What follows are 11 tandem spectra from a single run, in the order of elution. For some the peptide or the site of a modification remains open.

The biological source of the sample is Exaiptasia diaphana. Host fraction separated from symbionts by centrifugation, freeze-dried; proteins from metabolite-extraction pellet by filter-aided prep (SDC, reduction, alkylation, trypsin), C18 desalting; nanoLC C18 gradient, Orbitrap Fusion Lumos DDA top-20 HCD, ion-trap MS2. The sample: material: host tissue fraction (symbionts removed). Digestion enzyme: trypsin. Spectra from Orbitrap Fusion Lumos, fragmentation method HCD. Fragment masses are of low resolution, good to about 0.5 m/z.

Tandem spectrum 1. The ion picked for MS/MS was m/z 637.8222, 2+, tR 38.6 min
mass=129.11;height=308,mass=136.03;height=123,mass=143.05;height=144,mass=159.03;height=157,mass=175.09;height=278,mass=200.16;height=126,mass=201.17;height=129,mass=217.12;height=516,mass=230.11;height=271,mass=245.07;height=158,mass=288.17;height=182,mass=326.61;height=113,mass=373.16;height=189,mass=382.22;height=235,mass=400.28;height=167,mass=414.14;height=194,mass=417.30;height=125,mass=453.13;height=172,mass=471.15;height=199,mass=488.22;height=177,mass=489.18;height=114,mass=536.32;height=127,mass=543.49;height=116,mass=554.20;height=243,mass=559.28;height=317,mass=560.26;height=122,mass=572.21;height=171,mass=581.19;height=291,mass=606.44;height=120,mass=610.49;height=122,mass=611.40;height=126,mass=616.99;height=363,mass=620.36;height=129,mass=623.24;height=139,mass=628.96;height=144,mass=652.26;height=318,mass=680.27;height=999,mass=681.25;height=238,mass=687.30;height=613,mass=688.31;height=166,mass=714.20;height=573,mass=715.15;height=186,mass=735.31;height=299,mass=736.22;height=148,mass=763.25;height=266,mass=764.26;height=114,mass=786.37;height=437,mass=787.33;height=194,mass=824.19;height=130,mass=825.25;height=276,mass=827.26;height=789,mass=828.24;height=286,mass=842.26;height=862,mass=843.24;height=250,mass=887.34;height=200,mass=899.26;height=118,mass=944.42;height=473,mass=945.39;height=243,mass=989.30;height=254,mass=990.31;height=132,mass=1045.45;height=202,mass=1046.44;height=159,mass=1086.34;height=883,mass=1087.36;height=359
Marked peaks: y1 +R at 175.09, y2 +L at 288.17, y3 +E at 417.30, y4 +A at 488.22, y5 +A at 559.28, y6 +Q at 687.30, y7 +V at 786.37, y8 +T at 887.34, y9 +G at 944.42, y10 +T at 1045.45, b2 +D(cam)G at 230.11, b5 +TGT at 489.18, b5-H2O at 471.15, precursor-H2O 2+ at 628.96, y5 isotope at 560.26, y6 isotope at 688.31, y9 isotope at 945.39, y10 isotope at 1046.44
Assignment: D(cam)GTGTVQAAELR
Confidence: 35%
Other contenders: (cam)-DGTGTVQAAELR (prob. 35%); none of these (prob. 30%)

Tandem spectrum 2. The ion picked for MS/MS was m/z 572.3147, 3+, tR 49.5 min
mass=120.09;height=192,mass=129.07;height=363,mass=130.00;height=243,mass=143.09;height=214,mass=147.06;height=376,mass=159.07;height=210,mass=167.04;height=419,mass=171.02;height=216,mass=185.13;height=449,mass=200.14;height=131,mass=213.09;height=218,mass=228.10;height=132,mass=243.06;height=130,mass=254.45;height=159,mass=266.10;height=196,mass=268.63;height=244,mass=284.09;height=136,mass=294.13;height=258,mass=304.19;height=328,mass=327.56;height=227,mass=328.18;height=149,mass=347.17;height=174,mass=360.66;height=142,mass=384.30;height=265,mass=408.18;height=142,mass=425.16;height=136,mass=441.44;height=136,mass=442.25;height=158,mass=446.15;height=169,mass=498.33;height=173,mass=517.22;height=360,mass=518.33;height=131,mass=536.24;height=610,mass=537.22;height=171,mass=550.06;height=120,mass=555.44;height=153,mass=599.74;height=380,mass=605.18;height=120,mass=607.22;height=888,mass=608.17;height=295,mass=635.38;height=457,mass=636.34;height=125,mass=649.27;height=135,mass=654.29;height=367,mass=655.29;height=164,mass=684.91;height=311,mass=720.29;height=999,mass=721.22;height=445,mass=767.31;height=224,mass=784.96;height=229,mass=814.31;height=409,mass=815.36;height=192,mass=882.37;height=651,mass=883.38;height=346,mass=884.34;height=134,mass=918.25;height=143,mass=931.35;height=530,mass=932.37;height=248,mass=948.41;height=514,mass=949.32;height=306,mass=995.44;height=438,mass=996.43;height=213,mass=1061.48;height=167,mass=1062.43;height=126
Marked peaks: y1 +K at 147.06, y3 +AE at 347.17, y4 +V at 446.15, y5 +A at 517.22, y6 +H at 654.29, y7 +L at 767.31, y7 2+ at 384.30, y8 +D at 882.37, y9 +I at 995.44, y9 2+ at 498.33, b2 +H(cam)V at 294.13, b3 +N at 408.18, b4 +Q at 536.24, b4 2+ at 268.63, b5 +A at 607.22, b5 2+ at 304.19, b6 2+ +L at 360.66, b8 +ID at 948.41, b9 +L at 1061.48, b10 2+ +H at 599.74, b11 2+ +A at 635.38, b12 2+ +V at 684.91, b14 2+ +AE at 784.96, y1-H2O at 129.07, a1 at 167.04, a2 at 266.10, b6 or b13 2+ at 720.29, y5 isotope at 518.33, b4 isotope at 537.22, b5 isotope at 608.17, y6 isotope at 655.29, y8 isotope at 883.38, b8 isotope at 949.32, y9 isotope at 996.43, b9 isotope at 1062.43
Assignment: H(cam)VNQALIDLHAVAEK
Confidence: 65%
Other contenders: (cam)-HVNQALIDLHAVAEK (prob. 5%); none of these (prob. 30%)

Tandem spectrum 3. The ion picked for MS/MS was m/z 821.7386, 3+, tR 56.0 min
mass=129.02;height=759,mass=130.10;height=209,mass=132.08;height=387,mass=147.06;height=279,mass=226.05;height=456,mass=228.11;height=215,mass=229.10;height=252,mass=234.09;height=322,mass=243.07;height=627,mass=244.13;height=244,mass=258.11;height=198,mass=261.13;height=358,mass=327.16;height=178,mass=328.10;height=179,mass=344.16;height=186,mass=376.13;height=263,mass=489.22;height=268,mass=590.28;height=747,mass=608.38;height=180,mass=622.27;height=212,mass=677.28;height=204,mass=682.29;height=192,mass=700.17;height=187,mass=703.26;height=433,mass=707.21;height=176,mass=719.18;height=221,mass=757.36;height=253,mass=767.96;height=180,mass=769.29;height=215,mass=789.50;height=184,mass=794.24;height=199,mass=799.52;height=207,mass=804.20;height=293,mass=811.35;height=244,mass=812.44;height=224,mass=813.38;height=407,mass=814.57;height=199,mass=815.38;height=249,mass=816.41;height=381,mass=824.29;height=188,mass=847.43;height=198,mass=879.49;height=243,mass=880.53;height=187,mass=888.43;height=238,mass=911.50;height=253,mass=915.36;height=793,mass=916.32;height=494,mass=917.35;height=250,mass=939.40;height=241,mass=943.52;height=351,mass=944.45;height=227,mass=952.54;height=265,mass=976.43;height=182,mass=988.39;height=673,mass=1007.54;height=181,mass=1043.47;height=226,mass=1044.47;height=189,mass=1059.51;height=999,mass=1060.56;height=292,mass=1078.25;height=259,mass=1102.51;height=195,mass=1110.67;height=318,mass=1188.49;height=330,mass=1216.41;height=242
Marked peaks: y1 +K at 147.06, y2 +S at 234.09, y5 +DQI at 590.28, y6 +E at 719.18, y8 +PV at 915.36, y14 2+ at 824.29, y15 2+ +Q at 888.43, y18 2+ +SQQ at 1059.51, b2 +NQ at 243.07, b3 +T at 344.16, y1-H2O at 129.02, b2-NH3 at 226.05, b3-NH3 at 327.16, b14-H2O 2+ at 813.38, b9 or y9 at 1043.47, y8 isotope at 916.32
Assignment: NQTSQQQLDDM(ox)IKPVEDQISK with an M+2 precursor
Confidence: 98%
Intensity explained: 37%; Protein's organism: Exaiptasia diaphana

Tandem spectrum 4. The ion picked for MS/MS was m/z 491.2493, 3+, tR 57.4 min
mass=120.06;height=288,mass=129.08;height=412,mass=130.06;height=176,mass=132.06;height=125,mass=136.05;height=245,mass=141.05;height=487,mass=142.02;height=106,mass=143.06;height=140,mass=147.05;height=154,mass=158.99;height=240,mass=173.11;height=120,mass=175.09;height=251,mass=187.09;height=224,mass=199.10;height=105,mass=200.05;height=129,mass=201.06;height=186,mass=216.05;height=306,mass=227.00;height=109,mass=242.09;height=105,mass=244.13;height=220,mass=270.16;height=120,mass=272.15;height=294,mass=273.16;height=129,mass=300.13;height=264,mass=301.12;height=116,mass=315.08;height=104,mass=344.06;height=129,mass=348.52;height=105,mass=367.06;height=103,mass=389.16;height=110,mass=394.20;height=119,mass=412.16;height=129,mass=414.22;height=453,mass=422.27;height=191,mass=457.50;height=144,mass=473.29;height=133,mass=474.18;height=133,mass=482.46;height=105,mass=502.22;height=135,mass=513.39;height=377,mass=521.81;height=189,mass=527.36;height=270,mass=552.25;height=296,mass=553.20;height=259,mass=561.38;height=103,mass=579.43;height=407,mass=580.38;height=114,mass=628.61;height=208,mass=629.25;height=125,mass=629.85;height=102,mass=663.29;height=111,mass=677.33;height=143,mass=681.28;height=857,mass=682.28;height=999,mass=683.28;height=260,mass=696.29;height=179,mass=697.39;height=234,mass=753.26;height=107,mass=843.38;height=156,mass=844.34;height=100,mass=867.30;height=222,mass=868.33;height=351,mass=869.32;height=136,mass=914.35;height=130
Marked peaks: y1 +R at 175.09, y4 +DLV at 502.22, y5 +H(cam) at 696.29, y6 +F at 843.38, y6 2+ at 422.27, y7 +A at 914.35, y8 2+ +Q at 521.81, y9 2+ +D at 579.43, b2 +TN at 216.05, b6 at 629.25, b2-NH3 at 199.10, b4-H2O at 412.16, b3 or b6 2+ at 315.08, imm F at 120.06, y6 isotope at 844.34
Assignment: TNVDQAFH(cam)DLVR
Confidence: 75%
Other contenders: none of these (prob. 25%)

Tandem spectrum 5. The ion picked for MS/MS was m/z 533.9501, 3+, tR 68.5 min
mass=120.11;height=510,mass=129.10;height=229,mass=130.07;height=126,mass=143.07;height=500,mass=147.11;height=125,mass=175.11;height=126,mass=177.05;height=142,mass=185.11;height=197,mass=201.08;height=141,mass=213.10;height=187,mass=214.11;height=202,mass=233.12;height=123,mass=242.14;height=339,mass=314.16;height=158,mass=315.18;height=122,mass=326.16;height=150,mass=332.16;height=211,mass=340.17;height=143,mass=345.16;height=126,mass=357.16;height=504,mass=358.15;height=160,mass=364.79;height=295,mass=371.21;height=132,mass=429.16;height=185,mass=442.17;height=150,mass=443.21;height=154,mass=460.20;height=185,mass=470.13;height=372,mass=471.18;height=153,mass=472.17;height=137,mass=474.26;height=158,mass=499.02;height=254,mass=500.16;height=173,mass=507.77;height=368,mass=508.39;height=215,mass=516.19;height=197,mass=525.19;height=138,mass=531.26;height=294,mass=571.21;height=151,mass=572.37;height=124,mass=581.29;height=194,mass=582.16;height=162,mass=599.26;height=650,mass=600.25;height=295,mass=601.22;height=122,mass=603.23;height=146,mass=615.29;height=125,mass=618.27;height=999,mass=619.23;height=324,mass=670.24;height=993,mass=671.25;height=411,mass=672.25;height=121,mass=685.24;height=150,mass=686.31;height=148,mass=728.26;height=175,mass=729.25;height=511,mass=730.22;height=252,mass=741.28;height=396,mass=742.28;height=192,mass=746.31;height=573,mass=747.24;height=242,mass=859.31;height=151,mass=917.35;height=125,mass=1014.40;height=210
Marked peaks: y1 +K at 147.11, y3 +NA at 332.16, y4 +Q at 460.20, y5 +A at 531.26, y6 +S at 618.27, y7 +Q at 746.31, b2 +(cam)-IA at 242.14, b3 +D at 357.16, b4 +L at 470.13, b5 +E at 599.26, b6 +A at 670.24, b7 +A at 741.28, b7 2+ at 371.21, y1-H2O at 129.10, y2-NH3 at 201.08, y3-H2O at 314.16, y4-NH3 at 443.21, b5-H2O at 581.29, a1 at 143.07, a2 at 214.11, y4-H2O or a4 at 442.17, b11 2+ or a5 at 571.21, b3 isotope at 358.15, b4 isotope at 471.18, y6 isotope at 619.23, b6 isotope at 671.25, b7 isotope at 742.28, y7 isotope at 747.24
Assignment: (cam)-IADLEAALQSAQNAK
Confidence: 65%
Other contenders: IAD(cam)LEAALQSAQNAK (prob. 10%); none of these (prob. 25%)

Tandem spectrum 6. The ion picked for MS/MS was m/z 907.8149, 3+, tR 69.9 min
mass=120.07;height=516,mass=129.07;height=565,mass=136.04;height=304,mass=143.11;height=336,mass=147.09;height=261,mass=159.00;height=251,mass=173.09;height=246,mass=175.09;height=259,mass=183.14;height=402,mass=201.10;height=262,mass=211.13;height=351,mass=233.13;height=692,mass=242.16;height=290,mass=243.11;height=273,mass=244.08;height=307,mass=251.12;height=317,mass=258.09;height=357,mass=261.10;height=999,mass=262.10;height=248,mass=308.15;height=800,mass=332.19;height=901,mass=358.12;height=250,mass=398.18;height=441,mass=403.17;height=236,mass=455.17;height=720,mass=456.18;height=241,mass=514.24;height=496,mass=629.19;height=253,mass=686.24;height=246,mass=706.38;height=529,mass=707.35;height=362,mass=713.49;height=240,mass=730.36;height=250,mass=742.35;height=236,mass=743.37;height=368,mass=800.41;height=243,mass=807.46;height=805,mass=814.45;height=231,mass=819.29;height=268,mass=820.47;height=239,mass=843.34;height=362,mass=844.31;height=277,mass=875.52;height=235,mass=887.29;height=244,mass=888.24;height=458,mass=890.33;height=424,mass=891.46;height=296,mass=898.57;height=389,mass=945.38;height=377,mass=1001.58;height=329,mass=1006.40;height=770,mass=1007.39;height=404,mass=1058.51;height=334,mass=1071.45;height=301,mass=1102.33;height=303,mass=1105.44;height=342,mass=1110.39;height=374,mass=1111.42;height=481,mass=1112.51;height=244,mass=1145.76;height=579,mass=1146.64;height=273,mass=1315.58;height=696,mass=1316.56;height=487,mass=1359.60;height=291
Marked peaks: y1 +K at 147.09, y3 +PN at 358.12, y4 +R at 514.24, y5 +D at 629.19, y6 +I at 742.35, y7 +T at 843.34, y8 +Y at 1006.40, y9 +V at 1105.44, y11 +PL at 1315.58, y15 2+ at 887.29, y19 2+ at 1058.51, y20 2+ +S at 1102.33, y21 2+ +S at 1145.76, b3 +LFA at 332.19, y1-H2O at 129.07, y12-H2O 2+ at 713.49, a2 at 233.13, a4 at 403.17, y2 or b2 at 261.10, imm F at 120.07, imm Y at 136.04, y8 isotope at 1007.39, y11 isotope at 1316.56
Assignment: LFAVSSDGAVTTQQPLVYTIDRPNK with an M+1 precursor
Confidence: 98%
Intensity explained: 42%; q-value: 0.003; Protein's organism: Exaiptasia diaphana

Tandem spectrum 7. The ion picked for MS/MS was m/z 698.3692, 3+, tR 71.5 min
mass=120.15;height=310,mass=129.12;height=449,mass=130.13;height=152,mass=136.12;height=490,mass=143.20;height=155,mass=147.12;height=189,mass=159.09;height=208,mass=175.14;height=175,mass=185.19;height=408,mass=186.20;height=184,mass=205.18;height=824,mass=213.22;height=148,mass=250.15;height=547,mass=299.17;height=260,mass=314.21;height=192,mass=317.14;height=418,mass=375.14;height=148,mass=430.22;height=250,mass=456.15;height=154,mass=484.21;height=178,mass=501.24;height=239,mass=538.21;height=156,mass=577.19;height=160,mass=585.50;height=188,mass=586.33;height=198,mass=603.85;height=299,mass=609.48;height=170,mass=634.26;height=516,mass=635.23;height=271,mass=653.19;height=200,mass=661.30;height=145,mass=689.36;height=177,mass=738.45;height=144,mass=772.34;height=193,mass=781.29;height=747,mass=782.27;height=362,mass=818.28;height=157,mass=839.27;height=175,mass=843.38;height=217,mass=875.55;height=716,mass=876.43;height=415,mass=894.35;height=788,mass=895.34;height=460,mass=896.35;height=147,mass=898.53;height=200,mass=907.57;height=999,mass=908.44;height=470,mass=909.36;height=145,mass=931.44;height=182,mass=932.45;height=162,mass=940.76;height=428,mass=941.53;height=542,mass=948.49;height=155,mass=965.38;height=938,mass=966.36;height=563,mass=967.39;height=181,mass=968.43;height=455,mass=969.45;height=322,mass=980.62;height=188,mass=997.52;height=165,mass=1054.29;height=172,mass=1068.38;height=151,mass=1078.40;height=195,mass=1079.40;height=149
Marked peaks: y1 +R at 175.14, y5 at 586.33, y7 +SV at 772.34, y8 +A at 843.38, y17 2+ at 940.76, y18 2+ +L at 997.52, b2 +VL at 213.22, b9 at 965.38, b12 2+ +D(cam)LA at 661.30, b5-H2O at 484.21, a2 at 185.19, imm Y at 136.12, b9 isotope at 966.36
Assignment: VLSSDDYGKD(cam)LASVNALLR
Confidence: 20%
Other contenders: VLSSDD(cam)YGKDLASVNALLR (prob. 10%); VLSSD(cam)DYGKDLASVNALLR (prob. 5%); none of these (prob. 65%)

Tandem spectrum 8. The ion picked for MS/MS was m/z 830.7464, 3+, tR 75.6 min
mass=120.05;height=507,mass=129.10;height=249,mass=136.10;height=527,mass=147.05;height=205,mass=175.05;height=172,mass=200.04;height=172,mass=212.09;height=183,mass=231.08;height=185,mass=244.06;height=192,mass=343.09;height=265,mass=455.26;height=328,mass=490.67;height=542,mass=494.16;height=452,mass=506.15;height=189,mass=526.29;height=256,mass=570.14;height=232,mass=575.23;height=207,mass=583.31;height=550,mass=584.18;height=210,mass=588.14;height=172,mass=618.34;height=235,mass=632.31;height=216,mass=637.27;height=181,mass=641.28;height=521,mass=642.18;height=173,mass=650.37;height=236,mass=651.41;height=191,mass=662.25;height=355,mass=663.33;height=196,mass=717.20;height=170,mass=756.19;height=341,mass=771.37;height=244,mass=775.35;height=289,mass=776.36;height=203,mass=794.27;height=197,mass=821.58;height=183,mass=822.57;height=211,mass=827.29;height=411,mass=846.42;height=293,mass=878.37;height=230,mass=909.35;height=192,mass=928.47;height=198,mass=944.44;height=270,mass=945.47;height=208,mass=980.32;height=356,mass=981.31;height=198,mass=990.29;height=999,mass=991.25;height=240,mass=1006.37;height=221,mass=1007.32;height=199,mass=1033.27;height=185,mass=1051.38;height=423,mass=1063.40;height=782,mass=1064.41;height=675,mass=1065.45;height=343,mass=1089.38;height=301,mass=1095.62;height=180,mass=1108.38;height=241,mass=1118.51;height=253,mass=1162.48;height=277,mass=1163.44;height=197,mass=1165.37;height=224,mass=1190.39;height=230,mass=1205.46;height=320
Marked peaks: y1 +R at 175.05, y5 at 575.23, y6 +S at 662.25, y7 +L at 775.35, y8 +A at 846.42, y9 +C(cam) at 1006.37, y10 +G at 1063.40, y11 +V at 1162.48, y14 2+ +QGY at 756.19, b4 at 570.14, b7 +PNQ at 909.35, b8 +A at 980.32, b8 2+ at 490.67, b9 +Q at 1108.38, b10 +G at 1165.37, b10 2+ at 583.31, b7 2+ or b3 at 455.26, imm F at 120.05, imm Y at 136.10, b8 isotope at 981.31, y11 isotope at 1163.44
Assignment: FLH(cam)DPNQAQGYVGC(cam)ALSSTIVR
Confidence: 45%
Other contenders: (cam)-FLHDPNQAQGYVGC(cam)ALSSTIVR (prob. 15%); FLHD(cam)PNQAQGYVGC(cam)ALSSTIVR (prob. 10%); none of these (prob. 30%)

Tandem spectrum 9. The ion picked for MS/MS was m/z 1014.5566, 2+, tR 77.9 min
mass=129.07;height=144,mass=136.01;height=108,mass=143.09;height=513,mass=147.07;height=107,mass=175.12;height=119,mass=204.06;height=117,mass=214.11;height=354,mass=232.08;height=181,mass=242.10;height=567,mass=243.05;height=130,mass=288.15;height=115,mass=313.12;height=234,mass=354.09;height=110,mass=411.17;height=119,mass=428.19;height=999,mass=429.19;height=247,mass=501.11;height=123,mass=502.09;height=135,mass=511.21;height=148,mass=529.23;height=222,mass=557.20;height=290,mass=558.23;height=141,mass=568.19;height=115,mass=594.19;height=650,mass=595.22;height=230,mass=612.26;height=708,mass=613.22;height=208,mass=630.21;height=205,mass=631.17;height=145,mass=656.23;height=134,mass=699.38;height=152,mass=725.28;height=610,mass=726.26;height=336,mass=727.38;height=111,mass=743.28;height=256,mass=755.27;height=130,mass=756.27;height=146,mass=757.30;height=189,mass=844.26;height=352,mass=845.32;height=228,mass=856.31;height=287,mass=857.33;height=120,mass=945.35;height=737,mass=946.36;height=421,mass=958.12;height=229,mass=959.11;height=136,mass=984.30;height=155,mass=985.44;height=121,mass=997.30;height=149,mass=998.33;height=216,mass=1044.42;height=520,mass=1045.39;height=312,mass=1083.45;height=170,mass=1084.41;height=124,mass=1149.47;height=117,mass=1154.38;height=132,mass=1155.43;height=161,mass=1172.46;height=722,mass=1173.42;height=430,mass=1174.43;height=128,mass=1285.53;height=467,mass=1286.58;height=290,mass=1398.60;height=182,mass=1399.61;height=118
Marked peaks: y1 +R at 175.12, y2 +G at 232.08, y5 +EPV at 557.20, y6 +V at 656.23, y7 +T at 757.30, y8 +S at 844.26, y9 +T at 945.35, y10 +V at 1044.42, y11 +Q at 1172.46, y12 +L at 1285.53, y13 +L at 1398.60, b2 +(cam)-IA at 242.10, b5 +ADT at 529.23, b6 +T at 630.21, b7 +L at 743.28, b8 +L at 856.31, b9 +Q at 984.30, b10 +V at 1083.45, y11-NH3 at 1155.43, b5-H2O at 511.21, b6-H2O at 612.26, b7-H2O at 725.28, a1 at 143.09, a2 at 214.11, a5 at 501.11, b3 or y3-H2O at 313.12, y4 or b4 at 428.19, y5 isotope at 558.23, b6-H2O isotope at 613.22, b7-H2O isotope at 726.26, y8 isotope at 845.32, b8 isotope at 857.33, y9 isotope at 946.36, b9 isotope at 985.44, y10 isotope at 1045.39, b10 isotope at 1084.41, y11 isotope at 1173.42, y12 isotope at 1286.58, y13 isotope at 1399.61
Assignment: (cam)-IAADTTLLQVTSTVEPVGR
Confidence: 45%
Other contenders: none of these (prob. 55%)

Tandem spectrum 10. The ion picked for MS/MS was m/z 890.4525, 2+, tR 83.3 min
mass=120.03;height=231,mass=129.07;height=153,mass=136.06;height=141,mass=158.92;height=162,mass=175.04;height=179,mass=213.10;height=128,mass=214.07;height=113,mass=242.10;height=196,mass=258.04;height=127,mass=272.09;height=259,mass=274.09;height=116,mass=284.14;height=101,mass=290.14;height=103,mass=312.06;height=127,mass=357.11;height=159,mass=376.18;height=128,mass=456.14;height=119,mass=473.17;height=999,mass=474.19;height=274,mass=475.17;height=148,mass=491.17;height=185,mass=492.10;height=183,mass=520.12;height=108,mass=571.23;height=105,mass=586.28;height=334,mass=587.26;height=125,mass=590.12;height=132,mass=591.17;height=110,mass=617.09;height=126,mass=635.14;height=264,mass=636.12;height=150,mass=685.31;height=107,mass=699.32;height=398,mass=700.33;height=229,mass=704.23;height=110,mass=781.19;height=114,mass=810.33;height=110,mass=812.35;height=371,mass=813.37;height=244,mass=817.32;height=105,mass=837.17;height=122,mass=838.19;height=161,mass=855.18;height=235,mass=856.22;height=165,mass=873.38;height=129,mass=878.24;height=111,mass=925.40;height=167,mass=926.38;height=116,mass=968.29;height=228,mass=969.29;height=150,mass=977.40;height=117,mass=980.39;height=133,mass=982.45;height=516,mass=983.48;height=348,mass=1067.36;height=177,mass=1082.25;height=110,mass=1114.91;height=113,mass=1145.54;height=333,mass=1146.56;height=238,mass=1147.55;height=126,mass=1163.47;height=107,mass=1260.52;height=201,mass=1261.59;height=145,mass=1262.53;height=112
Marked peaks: y1 +R at 175.04, y4 +GSG at 376.18, y5 +P at 473.17, y6 +L at 586.28, y7 +L at 699.32, y8 +I at 812.35, y9 +L at 925.40, y10 +G at 982.45, y11 +Y at 1145.54, y12 +D at 1260.52, b2 +(cam)-SP at 242.10, b3 +D at 357.11, b4 +Y at 520.12, b5 +D at 635.14, b7 +YG at 855.18, b8 +L at 968.29, y5-NH3 at 456.14, b5-H2O at 617.09, b7-H2O at 837.17, imm Y at 136.06, y5 isotope at 474.19, y6 isotope at 587.26, y7 isotope at 700.33, y8 isotope at 813.37, b7 isotope at 856.22, y9 isotope at 926.38, b8 isotope at 969.29, y10 isotope at 983.48, y11 isotope at 1146.56, y12 isotope at 1261.59
Assignment: (cam)-SPDYDYGLILLPGSGR
Confidence: 70%
Other contenders: none of these (prob. 30%)

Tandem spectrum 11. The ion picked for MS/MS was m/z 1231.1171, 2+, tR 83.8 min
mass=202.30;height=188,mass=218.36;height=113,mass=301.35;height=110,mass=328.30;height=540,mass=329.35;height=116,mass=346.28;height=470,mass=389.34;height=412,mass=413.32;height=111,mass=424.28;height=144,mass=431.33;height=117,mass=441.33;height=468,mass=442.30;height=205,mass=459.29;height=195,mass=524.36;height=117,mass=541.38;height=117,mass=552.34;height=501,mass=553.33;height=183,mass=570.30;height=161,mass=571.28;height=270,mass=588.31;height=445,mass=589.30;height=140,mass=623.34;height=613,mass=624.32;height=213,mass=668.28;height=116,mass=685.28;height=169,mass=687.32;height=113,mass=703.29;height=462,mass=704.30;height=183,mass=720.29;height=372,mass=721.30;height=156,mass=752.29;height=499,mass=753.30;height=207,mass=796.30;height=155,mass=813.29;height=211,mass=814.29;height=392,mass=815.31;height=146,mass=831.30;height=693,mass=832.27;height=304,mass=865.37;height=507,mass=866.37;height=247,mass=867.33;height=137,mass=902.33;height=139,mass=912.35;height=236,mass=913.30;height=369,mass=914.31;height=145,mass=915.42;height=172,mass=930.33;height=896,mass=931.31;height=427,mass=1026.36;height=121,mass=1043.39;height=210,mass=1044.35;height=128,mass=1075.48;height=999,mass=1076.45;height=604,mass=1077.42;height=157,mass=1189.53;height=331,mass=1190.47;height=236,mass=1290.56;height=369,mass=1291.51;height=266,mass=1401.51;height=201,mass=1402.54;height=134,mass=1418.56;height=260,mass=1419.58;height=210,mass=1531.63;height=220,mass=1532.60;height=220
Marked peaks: y4 at 389.34, y5 +Y at 552.34, y6 +A at 623.34, y7 +E at 752.29, y8 +L at 865.37, y10 +PI at 1075.48, y11 +N at 1189.53, y12 +T at 1290.56, y13 +Q at 1418.56, y14 +I at 1531.63, b4 at 346.28, b5 +L at 459.29, b6 +E at 588.31, b7 +D at 703.29, b8 +Q at 831.30, b9 +V at 930.33, b10 +I at 1043.39, b6-H2O at 570.30, b7-H2O at 685.28, b8-H2O at 813.29, b8-NH3 at 814.29, b9-H2O at 912.35, b9-NH3 at 913.30, b10-NH3 at 1026.36, a9 at 902.33, y5 isotope at 553.33, b6 isotope at 589.30, y6 isotope at 624.32, b7 isotope at 704.30, y7 isotope at 753.30, b8-NH3 isotope at 815.31, b8 isotope at 832.27, y8 isotope at 866.37, b9-NH3 isotope at 914.31, b9 isotope at 931.31, b10 isotope at 1044.35, y10 isotope at 1076.45, y11 isotope at 1190.47, y12 isotope at 1291.51, y13 isotope at 1419.58, y14 isotope at 1532.60
Assignment: (cam)-SGGSLEDQVIQTNPILEAYGNAK
Confidence: 50%
Other contenders: none of these (prob. 50%)